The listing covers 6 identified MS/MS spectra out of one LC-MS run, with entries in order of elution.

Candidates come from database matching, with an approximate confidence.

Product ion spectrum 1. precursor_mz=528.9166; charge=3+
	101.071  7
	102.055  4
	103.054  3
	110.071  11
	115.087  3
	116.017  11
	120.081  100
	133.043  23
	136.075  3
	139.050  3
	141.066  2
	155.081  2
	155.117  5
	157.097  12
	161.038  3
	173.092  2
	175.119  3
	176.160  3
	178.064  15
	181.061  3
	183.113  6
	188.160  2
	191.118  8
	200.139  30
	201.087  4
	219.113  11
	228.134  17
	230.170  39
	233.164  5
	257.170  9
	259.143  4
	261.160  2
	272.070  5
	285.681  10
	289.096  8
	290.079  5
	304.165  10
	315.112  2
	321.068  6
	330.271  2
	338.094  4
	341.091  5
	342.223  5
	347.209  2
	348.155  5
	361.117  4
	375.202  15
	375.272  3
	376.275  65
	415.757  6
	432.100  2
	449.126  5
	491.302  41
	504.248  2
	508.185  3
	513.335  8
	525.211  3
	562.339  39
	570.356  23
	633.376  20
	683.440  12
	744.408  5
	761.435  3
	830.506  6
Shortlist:
1. GVFAEC[Carbamidomethyl]C[Carbamidomethyl]QAADK[TMT6plex] 0.99
Precursor error: +0.3 ppm
Protein's organism: Canis lupus
Peak assignments:
101.071 Q immonium
102.055 E immonium
120.081 F immonium
133.043 C(cam) immonium
157.097 b2
173.092 int. AE-CO
191.118 int. FA-CO
201.087 int. AE
219.113 int. FA
230.170 tag ion
272.070 int. EC[Carbamidomethyl]-H2O
289.096 int. C[Carbamidomethyl]Q
290.079 int. EC[Carbamidomethyl]
304.165 b3
321.068 int. C[Carbamidomethyl]C[Carbamidomethyl]
347.209 a4
348.155 int. FAE
361.117 int. AEC[Carbamidomethyl]
375.202 b4
376.275 y1
449.126 int. C[Carbamidomethyl]C[Carbamidomethyl]Q
491.302 y2
504.248 b5
508.185 int. FAEC[Carbamidomethyl]
562.339 y3
633.376 y4
744.408 y5-NH3
761.435 y5

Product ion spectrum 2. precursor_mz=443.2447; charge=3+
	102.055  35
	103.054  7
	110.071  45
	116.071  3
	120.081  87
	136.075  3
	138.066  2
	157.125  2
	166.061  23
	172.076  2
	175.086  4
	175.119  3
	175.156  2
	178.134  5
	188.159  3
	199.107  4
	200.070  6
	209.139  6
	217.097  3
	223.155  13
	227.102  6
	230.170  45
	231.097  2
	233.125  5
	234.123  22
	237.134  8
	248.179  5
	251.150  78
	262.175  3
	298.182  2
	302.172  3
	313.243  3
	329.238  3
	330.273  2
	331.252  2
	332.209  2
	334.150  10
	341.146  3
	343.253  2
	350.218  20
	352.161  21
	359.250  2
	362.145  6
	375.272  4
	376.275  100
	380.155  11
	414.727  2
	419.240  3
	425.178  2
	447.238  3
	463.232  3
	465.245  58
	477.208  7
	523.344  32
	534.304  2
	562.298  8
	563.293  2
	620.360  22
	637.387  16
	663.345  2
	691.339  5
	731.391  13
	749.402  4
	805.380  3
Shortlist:
1. LHVDPENFK[TMT6plex] 0.99
Precursor error: -0.9 ppm
Peak assignments:
102.055 E immonium
110.071 H immonium
120.081 F immonium
199.107 int. PE-CO
209.139 int. HV-CO
223.155 a2
227.102 int. PE
230.170 tag ion
233.125 b4++
237.134 int. HV
251.150 b2
262.175 y2++
332.209 b3-H2O
341.146 int. PEN
350.218 b3
352.161 int. HVD
359.250 y1-NH3
376.275 y1
447.238 b4-H2O
465.245 b4
523.344 y2
534.304 a5
562.298 b5
620.360 y3-NH3
637.387 y3
663.345 a6
691.339 b6
749.402 y4-NH3
805.380 b7

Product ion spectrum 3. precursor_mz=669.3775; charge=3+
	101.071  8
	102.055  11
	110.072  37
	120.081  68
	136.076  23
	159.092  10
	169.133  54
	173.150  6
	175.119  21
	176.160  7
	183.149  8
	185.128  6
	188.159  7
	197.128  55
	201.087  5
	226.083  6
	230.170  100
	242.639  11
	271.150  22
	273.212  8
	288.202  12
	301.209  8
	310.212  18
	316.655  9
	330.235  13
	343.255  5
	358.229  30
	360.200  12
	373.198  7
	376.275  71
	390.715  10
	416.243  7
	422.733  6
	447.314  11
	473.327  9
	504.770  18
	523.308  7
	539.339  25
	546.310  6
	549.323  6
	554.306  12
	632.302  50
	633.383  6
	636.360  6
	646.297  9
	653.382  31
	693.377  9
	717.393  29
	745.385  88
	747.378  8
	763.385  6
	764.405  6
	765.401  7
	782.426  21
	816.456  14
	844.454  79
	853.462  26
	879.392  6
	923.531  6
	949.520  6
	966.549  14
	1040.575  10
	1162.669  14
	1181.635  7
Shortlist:
1. [TMT6plex]-GQC[Carbamidomethyl]GLVPVLAENYK[TMT6plex] 0.98
Precursor error: +1.7 ppm
Termini: one end was not made by the enzyme
Peak assignments:
101.071 Q immonium
102.055 E immonium
136.076 Y immonium
230.170 tag ion
310.212 int. LVP
376.275 y1
539.339 y2
632.302 b4
636.360 y3-NH3
653.382 y3
717.393 a5
745.385 b5
765.401 y4-NH3
782.426 y4
816.456 a6
844.454 b6
853.462 y5
949.520 y6-NH3
966.549 y6
1040.575 b8
1162.669 y8

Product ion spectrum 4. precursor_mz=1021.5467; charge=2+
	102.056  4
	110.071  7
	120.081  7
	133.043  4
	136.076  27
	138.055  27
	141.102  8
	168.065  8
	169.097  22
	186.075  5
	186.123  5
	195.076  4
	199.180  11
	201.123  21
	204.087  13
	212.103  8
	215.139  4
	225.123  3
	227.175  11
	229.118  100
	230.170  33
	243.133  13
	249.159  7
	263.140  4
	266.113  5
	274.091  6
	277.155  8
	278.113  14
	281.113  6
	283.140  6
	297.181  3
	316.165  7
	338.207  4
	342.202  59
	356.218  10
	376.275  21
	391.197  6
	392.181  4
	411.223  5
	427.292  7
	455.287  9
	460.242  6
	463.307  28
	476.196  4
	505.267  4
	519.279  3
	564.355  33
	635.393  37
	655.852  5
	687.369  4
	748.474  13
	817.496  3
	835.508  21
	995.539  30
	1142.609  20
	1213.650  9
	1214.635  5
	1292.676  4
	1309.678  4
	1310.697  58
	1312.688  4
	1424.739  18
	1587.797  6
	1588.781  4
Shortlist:
1. VELLYNPAFC[Carbamidomethyl]SLATSK[TMT6plex] 0.99
Precursor error: +1.5 ppm
Protein's organism: Canis lupus
Peak assignments:
102.056 E immonium
120.081 F immonium
133.043 C(cam) immonium
136.076 Y immonium
141.102 int. PA-CO
169.097 int. PA
199.180 int. LL-CO
201.123 a2
212.103 int. NP
215.139 int. EL-CO
225.123 int. EL-H2O
227.175 int. LL
229.118 b2
230.170 tag ion
243.133 int. EL
249.159 int. LY-CO
277.155 int. LY
278.113 int. YN
283.140 int. NPA
316.165 int. PAF
338.207 int. ELL-H2O
342.202 b3
356.218 int. ELL
376.275 y1
391.197 int. LYN
427.292 a4
455.287 b4
463.307 y2
476.196 int. PAFC[Carbamidomethyl]
519.279 int. ELLY
564.355 y3
635.393 y4
655.852 y10++
748.474 y5
817.496 y6-H2O
835.508 y6
995.539 y7
1142.609 y8
1213.650 y9
1292.676 y10-H2O
1310.697 y10
1424.739 y11
1587.797 y12

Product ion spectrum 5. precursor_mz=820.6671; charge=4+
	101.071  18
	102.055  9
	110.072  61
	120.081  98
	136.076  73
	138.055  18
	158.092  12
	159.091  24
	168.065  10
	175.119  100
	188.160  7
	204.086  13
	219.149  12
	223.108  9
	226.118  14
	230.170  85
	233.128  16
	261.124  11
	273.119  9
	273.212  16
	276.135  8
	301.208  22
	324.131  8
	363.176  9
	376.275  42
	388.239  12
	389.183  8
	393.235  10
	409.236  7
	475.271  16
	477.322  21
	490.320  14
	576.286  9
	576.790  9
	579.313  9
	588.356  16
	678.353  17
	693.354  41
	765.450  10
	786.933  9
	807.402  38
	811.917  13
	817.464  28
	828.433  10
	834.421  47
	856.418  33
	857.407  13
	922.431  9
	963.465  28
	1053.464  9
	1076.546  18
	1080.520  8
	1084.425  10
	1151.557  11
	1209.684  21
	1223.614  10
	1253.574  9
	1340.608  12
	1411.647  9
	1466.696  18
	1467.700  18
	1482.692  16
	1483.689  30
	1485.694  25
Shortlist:
1. [TMT6plex]-YWNYPYQSFQTPQHPSFLFQNK[TMT6plex] as its M+1 isotope 0.85
2. something unlisted 0.15
Protein's organism: Canis lupus
Peak assignments:
101.071 Q immonium
110.072 H immonium
120.081 F immonium
136.076 Y immonium
159.091 W immonium
230.170 tag ion
363.176 int. PQH
376.275 y1
389.183 int. PYQ
393.235 b1
490.320 y2
579.313 b2
693.354 b3
765.450 y4
828.433 y12-NH3++
856.418 b4
1209.684 y8

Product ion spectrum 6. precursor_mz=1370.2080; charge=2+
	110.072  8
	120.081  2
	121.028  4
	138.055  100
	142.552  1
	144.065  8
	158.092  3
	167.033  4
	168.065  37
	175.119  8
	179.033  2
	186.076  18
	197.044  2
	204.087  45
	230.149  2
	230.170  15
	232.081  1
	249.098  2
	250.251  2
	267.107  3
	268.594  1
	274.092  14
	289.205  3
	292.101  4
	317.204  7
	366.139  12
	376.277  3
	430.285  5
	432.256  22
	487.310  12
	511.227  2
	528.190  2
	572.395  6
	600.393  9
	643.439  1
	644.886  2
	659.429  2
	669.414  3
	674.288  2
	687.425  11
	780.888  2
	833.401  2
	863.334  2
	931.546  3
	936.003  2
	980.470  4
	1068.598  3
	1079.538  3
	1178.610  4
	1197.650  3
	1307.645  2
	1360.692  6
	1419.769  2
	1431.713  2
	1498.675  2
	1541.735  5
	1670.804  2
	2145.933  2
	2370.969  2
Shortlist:
1. [TMT6plex]-SLGISPFHEYAEVVFTANDSGLR as its M+1 isotope 0.99
Protein's organism: Canis lupus
Peak assignments:
110.072 H immonium
120.081 F immonium
158.092 y1-NH3
175.119 y1
230.170 tag ion
289.205 a1
317.204 b1
430.285 b2
432.256 y4
487.310 b3
511.227 int. PFHE
572.395 a4
600.393 b4
659.429 a5
669.414 b5-H2O
674.288 int. PFHEY
687.425 b5
780.888 b12++
833.401 y8
931.546 b7
980.470 y9
1068.598 b8
1079.538 y10
1178.610 y11
1197.650 b9
1307.645 y12
1360.692 b10
1541.735 y14
1670.804 y15

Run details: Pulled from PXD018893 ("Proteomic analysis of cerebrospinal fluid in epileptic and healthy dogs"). Sample organism: Canis lupus familiaris. Protease for the digest: trypsin. Instrument: Q Exactive Plus.